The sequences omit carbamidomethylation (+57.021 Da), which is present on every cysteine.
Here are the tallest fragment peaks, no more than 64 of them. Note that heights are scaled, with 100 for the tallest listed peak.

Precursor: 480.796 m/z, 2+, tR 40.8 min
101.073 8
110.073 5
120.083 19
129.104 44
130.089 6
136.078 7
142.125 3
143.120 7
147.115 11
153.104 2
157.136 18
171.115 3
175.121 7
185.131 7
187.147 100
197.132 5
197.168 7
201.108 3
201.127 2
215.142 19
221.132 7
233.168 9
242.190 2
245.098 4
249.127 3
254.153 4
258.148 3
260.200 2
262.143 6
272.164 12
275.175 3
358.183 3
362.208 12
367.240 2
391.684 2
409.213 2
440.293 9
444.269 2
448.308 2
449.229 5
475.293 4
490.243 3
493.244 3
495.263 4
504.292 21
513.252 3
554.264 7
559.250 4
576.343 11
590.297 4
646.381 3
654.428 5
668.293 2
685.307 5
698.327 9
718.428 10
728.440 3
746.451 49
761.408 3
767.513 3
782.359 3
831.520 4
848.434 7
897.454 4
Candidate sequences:
1. TIGITLSQK, probability 0.70
2. TIGLTLSQK, probability 0.25
Measured neutral mass: 959.577 Da
Interpreted peaks (best match):
m/z 101.073: immonium Q
m/z 129.104: y1-H2O
m/z 130.089: y1-NH3
m/z 143.120: internal-IG-CO
m/z 147.115: y1
m/z 171.115: internal-IG
m/z 187.147: a2
m/z 197.132: b2-H2O
m/z 201.127: internal-LS
m/z 215.142: b2
m/z 254.153: b3-H2O
m/z 258.148: y2-NH3
m/z 272.164: b3
m/z 275.175: y2
m/z 362.208: y3
m/z 367.240: b4-H2O
m/z 475.293: y4
m/z 576.343: y5
m/z 728.440: y7-H2O
m/z 746.451: y7

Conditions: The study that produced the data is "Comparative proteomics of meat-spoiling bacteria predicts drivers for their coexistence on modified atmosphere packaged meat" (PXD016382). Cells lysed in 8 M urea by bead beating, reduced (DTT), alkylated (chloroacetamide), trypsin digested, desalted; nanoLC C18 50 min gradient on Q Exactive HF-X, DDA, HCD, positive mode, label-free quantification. Conditions of this sample: material: bacterial cells; medium: meat simulation medium; time: exponential growth phase. Cleavage enzyme: trypsin. Tandem mass spectra were obtained on Q Exactive HF-X by means of HCD fragmentation.